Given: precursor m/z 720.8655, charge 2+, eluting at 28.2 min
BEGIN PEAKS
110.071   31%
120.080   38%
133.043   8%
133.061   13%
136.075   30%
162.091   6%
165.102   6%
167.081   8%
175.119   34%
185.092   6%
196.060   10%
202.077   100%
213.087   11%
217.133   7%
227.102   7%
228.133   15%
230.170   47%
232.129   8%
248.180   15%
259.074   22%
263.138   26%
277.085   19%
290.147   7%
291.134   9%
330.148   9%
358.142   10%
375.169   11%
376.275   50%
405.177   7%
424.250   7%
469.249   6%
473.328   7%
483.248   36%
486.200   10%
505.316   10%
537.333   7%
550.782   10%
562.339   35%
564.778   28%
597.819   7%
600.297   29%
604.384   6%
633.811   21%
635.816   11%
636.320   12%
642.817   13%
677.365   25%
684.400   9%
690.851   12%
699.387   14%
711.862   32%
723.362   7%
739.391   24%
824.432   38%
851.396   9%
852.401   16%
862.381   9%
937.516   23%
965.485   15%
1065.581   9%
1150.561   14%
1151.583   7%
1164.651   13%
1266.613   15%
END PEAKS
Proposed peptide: EM[Oxidation]VQLFDGEK[TMT6plex], 0.99
Modified residues: oxidation on M2 and a TMT 6/10/11-plex tag on K10
Monoisotopic mass: 1439.7169 Da
Mass error: -0.3 ppm
Intensity explained: 36%
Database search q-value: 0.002
Measured neutral mass: 1439.716 Da
Stretches of unproven order: E1-M2
Fragment annotation: 376.275 y1; 230.170 intact tag; 824.432 y5; 120.080 imm. F; 562.339 y3; 711.862 parent-H2O++; 677.365 y4; 937.516 y6; 259.074 b2-H2O; 277.085 b2; 1164.651 y8; 375.169 int(M[Oxidation]VQ); 213.087 b2-CH4SO; 505.316 y2; 358.142 b3-H2O; 486.200 b4-H2O; 1065.581 y7

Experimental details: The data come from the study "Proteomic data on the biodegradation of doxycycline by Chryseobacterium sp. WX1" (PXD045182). Organism of origin: Chryseobacterium sp. P567. Conditions of this sample: strain: WX1; material: cells; time: 24 h; medium: doxycycline degradation medium. Proteins were cut into peptides with trypsin. Acquired on Orbitrap Exploris 480 with HCD.